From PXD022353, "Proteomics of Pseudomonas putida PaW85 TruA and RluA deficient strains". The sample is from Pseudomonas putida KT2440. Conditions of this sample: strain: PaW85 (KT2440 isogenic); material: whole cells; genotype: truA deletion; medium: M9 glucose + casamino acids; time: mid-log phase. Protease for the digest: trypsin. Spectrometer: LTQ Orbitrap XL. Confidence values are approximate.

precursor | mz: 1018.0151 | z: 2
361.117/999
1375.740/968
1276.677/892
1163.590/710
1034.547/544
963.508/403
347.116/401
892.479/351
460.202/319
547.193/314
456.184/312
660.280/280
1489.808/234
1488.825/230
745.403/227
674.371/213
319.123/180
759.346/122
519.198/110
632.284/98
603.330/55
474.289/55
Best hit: AEC(cam)WIVLEAAFAAEEVVK
Confidence: very strong, 99%
Formula: C93H143N21O28S
Mass error: +1.2 ppm
Explained intensity: 93%
Cleavages seen: 12 of 17
Organism: Pseudomonas putida
Neutral mass: 2034.016 Da
Order taken from the database: A1-C3, E15-K18
Annotated peaks:
C(cam)W-28 internal 319.123
C(cam)W internal 347.116
b(3) 361.117
C(cam)WI internal 460.202
y(4) 474.289
a(4) 519.198
b(4) 547.193
y(5) 603.330
a(5) 632.284
b(5) 660.280
y(6) 674.371
y(7) 745.403
b(6) 759.346
y(8) 892.479
y(9) 963.508
y(10) 1034.547
y(11) 1163.590
y(12) 1276.677
y(13) 1375.740
y(14) 1488.825